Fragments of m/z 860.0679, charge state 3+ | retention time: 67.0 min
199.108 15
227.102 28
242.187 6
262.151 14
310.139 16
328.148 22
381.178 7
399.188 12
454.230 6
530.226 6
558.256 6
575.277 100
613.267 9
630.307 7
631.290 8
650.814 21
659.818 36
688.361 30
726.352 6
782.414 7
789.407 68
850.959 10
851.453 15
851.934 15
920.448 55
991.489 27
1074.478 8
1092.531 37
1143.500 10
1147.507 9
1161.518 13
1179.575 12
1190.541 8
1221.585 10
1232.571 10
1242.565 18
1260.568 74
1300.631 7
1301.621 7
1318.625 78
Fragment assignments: 575.277 y5, 1318.625 y12, 1260.568 b12, 789.407 y7, 920.448 y8, 1092.531 y10, 659.818 y12(2+), 688.361 y6, 227.102 int PE, 991.489 y9, 328.148 int PET, 650.814 y12-18(2+), 1242.565 b12-18, 310.139 int PET-18, 199.108 int PE-28, 262.151 y2, 399.188 int DSVP, 1232.571 a12, 1221.585 y11, 1143.500 b11-18, 1074.478 b10, 1300.631 y12-18, 630.307 b6, 530.226 int PETAM, 242.187 b2, 454.230 b4-18, 558.256 y5-17
Interpretation: IKDDGTSQNDSVPETAMTLPSESR
Probability correct: 99%
PTMs: none
Theoretical neutral mass: 2577.1864 Da
Bonds covered: 12 of 23
Residues whose order the peaks leave open: I1-K2, D3-T6, S7-D10, S11-V12, P20-E22, S23-R24

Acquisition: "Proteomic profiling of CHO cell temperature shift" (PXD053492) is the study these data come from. The sample originates from Cricetulus griseus. Sample conditions: strain: CHO-K1 (monoclonal antibody producing); material: cells; medium: SFM-II; treatment: 37 °C (no shift). Proteins were digested with trypsin. MS/MS on Orbitrap Eclipse, fragmentation by HCD.